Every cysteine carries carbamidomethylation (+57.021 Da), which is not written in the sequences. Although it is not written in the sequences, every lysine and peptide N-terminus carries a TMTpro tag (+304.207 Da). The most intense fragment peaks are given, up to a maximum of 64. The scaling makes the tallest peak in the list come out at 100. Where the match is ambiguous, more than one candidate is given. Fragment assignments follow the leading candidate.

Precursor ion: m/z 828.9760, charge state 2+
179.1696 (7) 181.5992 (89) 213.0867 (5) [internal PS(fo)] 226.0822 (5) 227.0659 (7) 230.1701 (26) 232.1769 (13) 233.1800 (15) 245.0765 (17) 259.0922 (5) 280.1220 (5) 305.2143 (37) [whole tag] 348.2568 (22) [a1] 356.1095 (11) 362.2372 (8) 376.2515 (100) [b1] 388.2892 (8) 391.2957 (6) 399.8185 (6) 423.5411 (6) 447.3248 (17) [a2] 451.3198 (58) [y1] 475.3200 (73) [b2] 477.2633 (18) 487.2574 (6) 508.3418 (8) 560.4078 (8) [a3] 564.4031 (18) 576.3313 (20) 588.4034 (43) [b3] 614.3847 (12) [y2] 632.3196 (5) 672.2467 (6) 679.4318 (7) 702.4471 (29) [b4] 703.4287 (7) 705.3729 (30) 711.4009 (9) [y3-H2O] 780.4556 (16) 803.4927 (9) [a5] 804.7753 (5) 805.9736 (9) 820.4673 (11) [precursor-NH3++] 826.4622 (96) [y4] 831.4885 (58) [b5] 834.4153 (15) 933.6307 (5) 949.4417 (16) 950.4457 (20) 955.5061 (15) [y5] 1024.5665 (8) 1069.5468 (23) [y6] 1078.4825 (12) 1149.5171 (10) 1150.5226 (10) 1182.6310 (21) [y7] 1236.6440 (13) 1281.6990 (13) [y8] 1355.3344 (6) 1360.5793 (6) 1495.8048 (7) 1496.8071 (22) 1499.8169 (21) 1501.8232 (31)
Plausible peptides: {"AVINEPS(fo)YK": 0.90}
Chemical formula: C63[13C]14H123N13[15N]4O22
Monoisotopic mass: 1655.9380 Da
Error: -0.3 ppm
Bond coverage: 7 of 8
From protein: UDP-glucuronosyltransferase 2A3 (Ugt2a3, Q8BWQ1)
Residues: 431-439
Protein's organism: Mus musculus
Order taken from the database: P6-S7

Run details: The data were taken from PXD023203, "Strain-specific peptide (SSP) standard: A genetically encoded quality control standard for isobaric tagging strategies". Source organism: Mus musculus. Conditions of this sample: material: liver; mixed channels: liver from 8 mouse strains (129S1/SvImJ, A/J, C57BL/6J, CAST/EiJ, NOD/ShiLtJ, NZO/HlLtJ, PWK/PhJ, WSB/EiJ). Proteins were subjected to digestion with trypsin. Which instrument and fragmentation? Orbitrap Eclipse and HCD.